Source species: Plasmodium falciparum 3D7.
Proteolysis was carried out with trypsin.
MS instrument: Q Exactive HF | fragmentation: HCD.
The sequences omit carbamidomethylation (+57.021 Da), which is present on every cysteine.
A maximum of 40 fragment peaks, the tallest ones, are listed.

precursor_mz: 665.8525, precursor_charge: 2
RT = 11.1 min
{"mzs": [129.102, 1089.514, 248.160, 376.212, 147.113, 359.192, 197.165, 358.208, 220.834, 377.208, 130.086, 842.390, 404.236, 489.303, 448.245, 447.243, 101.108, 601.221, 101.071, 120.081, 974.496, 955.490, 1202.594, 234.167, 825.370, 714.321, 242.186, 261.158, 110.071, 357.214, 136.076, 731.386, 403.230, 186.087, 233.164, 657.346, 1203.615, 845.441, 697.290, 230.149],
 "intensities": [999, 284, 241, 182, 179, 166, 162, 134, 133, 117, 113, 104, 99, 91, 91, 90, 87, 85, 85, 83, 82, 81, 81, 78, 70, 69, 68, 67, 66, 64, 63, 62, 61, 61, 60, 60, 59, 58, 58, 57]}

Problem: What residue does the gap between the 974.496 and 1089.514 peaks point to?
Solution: The gap comes to 115.018. The residue that fits is aspartate (D), residue mass 115.027.

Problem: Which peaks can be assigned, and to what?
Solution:
147.113: y1+ +K
248.160: y2+ +T
376.212: y3+ +Q
489.303: y4+ +I
845.441: y7+ +NNQ
974.496: y8+ +E
1089.514: y9+ +D
1202.594: y10+ +I
242.186: b2+ +KI
357.214: b3+ +D
842.390: b7+
955.490: b8+ +I
129.102: y1-H2O+
130.086: y1-NH3+
230.149: y2-H2O+
358.208: y3-H2O+
359.192: y3-NH3+
825.370: b7-NH3+
101.108: a1+
657.346: precursor-NH3++
101.071: imm(Q)

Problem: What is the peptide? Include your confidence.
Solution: KIDENNQIQTK
Reliability: almost certain, 99%